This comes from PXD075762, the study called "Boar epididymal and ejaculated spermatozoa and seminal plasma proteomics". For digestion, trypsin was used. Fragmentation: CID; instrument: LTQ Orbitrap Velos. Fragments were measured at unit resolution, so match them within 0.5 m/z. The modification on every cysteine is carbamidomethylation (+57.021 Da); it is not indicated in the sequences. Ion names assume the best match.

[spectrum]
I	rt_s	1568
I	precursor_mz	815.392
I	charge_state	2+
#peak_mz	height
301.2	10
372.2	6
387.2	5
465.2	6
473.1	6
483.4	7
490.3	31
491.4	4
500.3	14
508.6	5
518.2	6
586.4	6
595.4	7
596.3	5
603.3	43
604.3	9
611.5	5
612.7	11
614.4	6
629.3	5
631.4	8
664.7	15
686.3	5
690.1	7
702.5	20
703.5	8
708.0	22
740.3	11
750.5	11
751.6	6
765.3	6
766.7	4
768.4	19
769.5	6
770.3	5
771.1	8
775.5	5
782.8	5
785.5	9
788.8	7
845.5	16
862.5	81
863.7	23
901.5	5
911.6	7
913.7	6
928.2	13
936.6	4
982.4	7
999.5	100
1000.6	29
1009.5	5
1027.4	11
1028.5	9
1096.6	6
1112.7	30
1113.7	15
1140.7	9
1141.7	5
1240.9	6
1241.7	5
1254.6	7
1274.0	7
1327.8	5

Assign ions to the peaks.
b4-H2O (372.2) | y4 (490.3) | y4 isotope (491.4) | b5-H2O or y8^2+ (500.3) | b5 (518.2) | y5-NH3 (586.4) | y5 (603.3) | y5 isotope (604.3) | b6-NH3 (614.4) | b6 (631.4) | y11^2+ (664.7) | y6 (702.5) | y6 isotope (703.5) | y12^2+ (708.0) | a7 (740.3) | b7-H2O (750.5) | b7-H2O isotope (751.6) | b7 (768.4) | b7 isotope (769.5) | y7-NH3 (845.5) | y7 (862.5) | y7 isotope (863.7) | b8-NH3 (911.6) | b8 (928.2) | y8-NH3 (982.4) | y8 (999.5) | y8 isotope (1000.6) | b9-H2O (1009.5) | b9 (1027.4) | b9 isotope (1028.5) | y9 (1112.7) | y9 isotope (1113.7) | b10 (1140.7) | b10 isotope (1141.7) | b11 (1254.6) | y11 (1327.8)

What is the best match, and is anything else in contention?
TNSSQLHCVLNSNR, probability 0.99

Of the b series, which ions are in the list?
b5, b6, b7, b8, b9, b10 and b11.